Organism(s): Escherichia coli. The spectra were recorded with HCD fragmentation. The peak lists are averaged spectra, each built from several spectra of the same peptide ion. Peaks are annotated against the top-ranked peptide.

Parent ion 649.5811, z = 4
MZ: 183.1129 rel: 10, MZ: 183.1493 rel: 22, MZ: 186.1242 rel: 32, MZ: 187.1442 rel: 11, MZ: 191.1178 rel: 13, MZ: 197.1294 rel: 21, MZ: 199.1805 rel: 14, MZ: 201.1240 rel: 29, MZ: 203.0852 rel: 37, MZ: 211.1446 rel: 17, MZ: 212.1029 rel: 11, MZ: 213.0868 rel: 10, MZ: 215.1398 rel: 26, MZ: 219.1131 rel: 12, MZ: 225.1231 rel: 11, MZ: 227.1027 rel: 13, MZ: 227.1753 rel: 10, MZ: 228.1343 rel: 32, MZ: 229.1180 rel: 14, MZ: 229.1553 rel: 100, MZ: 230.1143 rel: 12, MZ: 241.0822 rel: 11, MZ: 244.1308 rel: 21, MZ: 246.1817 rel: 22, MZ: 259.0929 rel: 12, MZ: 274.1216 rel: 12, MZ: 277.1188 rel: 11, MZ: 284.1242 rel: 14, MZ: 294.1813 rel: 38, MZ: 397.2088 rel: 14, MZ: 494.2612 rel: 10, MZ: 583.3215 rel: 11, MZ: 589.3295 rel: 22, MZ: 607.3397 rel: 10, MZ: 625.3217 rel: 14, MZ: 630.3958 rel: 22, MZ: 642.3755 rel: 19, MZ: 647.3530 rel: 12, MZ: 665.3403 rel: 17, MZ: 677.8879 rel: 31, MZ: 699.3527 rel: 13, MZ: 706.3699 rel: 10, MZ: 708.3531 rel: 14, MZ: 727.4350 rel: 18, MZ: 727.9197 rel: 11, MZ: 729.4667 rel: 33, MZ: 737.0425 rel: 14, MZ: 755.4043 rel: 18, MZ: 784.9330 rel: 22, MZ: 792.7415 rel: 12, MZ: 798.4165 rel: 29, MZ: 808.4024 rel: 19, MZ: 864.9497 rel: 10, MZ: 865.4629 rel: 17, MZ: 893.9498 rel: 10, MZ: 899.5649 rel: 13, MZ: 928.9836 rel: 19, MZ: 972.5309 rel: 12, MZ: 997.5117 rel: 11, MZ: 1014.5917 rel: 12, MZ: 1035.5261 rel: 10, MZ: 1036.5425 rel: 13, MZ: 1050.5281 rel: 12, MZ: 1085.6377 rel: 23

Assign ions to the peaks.
203.0852 = b2; 274.1216 = b3; 294.1813 = y2; 494.2612 = y4; 589.3295 = y5-H2O; 607.3397 = y5; 625.3217 = b16+++; 665.3403 = y16+++; 699.3527 = y11++; 737.0425 = y18+++; 798.4165 = y20+++; 808.4024 = y13++; 864.9497 = y14++; 865.4629 = y14++ iso1; 928.9836 = y15++; 997.5117 = y16++

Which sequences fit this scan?
1. AMALNTHQLFAYLNREDIAEFK (prob. 99%)